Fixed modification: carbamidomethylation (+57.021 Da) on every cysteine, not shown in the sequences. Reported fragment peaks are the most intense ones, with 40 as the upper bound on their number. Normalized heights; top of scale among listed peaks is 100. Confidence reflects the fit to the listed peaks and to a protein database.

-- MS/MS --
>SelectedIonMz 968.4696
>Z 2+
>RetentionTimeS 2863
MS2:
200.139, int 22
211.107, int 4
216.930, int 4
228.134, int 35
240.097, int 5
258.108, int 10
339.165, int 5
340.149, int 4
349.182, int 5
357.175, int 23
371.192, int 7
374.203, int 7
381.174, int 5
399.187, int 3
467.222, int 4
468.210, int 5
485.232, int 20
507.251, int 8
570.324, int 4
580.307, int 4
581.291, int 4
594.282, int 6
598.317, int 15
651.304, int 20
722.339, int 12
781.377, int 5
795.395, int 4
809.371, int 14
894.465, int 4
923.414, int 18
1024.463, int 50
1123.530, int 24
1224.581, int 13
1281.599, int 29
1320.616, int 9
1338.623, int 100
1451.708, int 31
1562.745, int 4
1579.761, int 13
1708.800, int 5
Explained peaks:
mz,ion
349.182,y3
507.251,y5
594.282,y6
651.304,y7
722.339,y8
809.371,y9
923.414,y10
1024.463,y11
1123.530,y12
1224.581,y13
1281.599,y14
1338.623,y15
1451.708,y16
1579.761,y17
1708.800,y18
228.134,b2
357.175,b3
485.232,b4
598.317,b5
1320.616,y15-H2O
1562.745,y17-NH3
781.377,y17-H2O^2+
211.107,b2-NH3
339.165,b3-H2O
340.149,b3-NH3
467.222,b4-H2O
468.210,b4-NH3
580.307,b5-H2O
581.291,b5-NH3
795.395,b8-H2O
894.465,b9-H2O
200.139,a2
570.324,a5
240.097,internal EQ-H2O
258.108,internal EQ
371.192,internal LEQ
Ranking:
#1 NLEQLGGTVTNSAGSGTSSR (0.99)
Modifications: none; Monoisotopic mass: 1934.9294 Da; Explained intensity: 97%; Cleavages seen: 15 of 19; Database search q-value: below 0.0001; Residues whose order the peaks leave open: N1-L2, G16-T17, S18-R20

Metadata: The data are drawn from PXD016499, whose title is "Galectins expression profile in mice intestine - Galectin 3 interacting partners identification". Species of origin: Mus musculus. The sample: strain: C57BL/6; material: jejunum enterocytes. The peptides result from digestion with trypsin. Which fragmentation method? HCD.